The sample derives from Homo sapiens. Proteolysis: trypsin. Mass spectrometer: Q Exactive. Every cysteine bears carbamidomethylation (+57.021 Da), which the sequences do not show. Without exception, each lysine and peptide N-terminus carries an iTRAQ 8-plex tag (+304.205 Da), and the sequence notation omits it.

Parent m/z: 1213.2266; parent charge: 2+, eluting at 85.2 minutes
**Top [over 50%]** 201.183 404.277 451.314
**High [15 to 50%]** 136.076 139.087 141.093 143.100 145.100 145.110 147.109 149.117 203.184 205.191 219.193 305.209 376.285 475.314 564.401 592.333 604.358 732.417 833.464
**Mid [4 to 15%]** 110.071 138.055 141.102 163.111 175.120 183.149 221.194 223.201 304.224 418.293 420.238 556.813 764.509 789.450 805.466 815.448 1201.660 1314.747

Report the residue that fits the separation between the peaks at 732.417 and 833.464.
The gap equals 101.047 and corresponds to threonine (T), which has a residue mass of 101.048.

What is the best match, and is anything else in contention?
VAEQTPLSALYLASLIK 99%

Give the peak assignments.
b1 at 404.277, y1 at 451.314, b4 at 732.417, b5 at 833.464, b3 at 604.358, cleaved tag at 305.209, b2 at 475.314, imm(Y) at 136.076, y2 at 564.401, a1 at 376.285, y4 at 764.509, b5-H2O at 815.448, b10 at 1314.747, b9 at 1201.660, a5 at 805.466

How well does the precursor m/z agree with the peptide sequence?
The calculated m/z comes out at 1213.2299, for an error of -2.8 ppm.

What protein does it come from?
Aldehyde dehydrogenase X, mitochondrial (ALDH1B1, P30837), residues 210 to 226.

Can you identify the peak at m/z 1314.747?
m/z 1314.747 = b10; the first 10 residues (VAEQTPLSAL), charge 1+.